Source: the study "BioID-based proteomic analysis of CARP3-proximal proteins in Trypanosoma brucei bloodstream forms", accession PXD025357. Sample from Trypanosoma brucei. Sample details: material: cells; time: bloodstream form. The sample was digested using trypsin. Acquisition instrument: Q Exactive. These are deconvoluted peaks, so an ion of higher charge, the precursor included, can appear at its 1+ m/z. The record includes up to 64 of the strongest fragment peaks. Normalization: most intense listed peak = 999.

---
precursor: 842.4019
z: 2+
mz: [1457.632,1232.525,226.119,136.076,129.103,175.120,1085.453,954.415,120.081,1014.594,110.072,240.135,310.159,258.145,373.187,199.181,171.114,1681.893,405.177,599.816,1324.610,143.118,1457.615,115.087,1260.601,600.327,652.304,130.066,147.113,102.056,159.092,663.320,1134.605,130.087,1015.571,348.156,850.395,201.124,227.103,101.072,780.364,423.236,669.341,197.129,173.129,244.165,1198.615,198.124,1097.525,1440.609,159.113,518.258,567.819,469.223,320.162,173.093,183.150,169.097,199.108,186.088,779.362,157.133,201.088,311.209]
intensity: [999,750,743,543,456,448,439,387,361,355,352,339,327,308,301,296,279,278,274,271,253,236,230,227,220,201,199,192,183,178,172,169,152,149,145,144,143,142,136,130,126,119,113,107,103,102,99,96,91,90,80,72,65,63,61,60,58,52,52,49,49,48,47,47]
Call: IIPQFMC(+71.04)QGGDFTR
Probability: 0.90
Elemental formula: C74H114N20O21S2
Mass error: -1.0 ppm
From protein: Peptidyl-prolyl cis-trans isomerase (Tb11.03.0250, Q387G2)
Position in protein: 66-79
Species: Trypanosoma brucei
Order not fixed by the main ion series: P3-Q4, G9-D11, F12-T13
Annotation:
  101.072 Imm-Q
  120.081 Imm-F
  175.120 y1+
  199.181 a2+
  373.187 int PQF
  423.236 y3+
  652.304 y6+
  780.364 y7+
  954.415 y8+
  1085.453 y9+
  1232.525 y10+
  1440.609 y12-NH3+
  1457.632 y12+